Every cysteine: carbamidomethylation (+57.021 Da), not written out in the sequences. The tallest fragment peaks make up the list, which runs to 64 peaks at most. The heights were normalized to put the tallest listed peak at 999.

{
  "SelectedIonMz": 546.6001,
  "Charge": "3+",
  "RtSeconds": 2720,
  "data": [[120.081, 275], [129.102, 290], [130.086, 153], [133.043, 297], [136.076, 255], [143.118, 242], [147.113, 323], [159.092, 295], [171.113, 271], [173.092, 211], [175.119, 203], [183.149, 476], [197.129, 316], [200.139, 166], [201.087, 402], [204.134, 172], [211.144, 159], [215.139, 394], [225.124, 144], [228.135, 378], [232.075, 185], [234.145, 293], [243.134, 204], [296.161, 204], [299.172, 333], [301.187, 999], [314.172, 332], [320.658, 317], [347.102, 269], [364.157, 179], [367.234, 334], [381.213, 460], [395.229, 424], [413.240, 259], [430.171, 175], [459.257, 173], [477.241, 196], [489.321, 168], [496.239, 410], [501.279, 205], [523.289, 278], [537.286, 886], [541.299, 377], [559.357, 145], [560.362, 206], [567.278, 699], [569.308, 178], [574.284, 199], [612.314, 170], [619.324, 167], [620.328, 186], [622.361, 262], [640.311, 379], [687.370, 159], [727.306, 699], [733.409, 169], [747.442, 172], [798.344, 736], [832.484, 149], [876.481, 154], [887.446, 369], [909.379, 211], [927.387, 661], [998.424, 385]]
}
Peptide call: ELAVQVAEACADFSK
Conf.: 99%
Mods: only the fixed ones | Chemical formula: C70H112N18O25S | Precursor mass error: +1.1 ppm | Intensity explained: 58% | Bond coverage: 13 of 14 | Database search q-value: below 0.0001 | Source protein: ATP-dependent RNA helicase DeaD (deaD, A0A6L9JST2) | Species: Photorhabdus laumondii
Marked peaks: 798.344 [y7]; 567.278 [y5]; 727.306 [y6]; 927.387 [y8]; 381.213 [y3]; 395.229 [b4-H2O]; 496.239 [y4]; 201.087 [AE internal]; 215.139 [a2]; 998.424 [y9]; 228.135 [VQ internal]; 541.299 [b5]; 299.172 [AVQ internal]; 314.172 [b3]; 147.113 [y1]; 133.043 [imm C(cam)]; 234.145 [y2]; 129.102 [y1-H2O]; 523.289 [b5-H2O]; 120.081 [imm F]; 171.113 [AV internal]; 347.102 [CAD internal]; 622.361 [b6-H2O]; 413.240 [b4]; 143.118 [AV-CO internal]; 173.092 [AE-CO internal]; 909.379 [y8-H2O]; 296.161 [b3-H2O]; 243.134 [b2]; 232.075 [AC internal]; 364.157 [y6²⁺]; 200.139 [VQ-CO internal]; 130.086 [y1-NH3]; 225.124 [b2-H2O]

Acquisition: Derived from Photorhabdus laumondii. The digestion used trypsin. MS used: Q Exactive.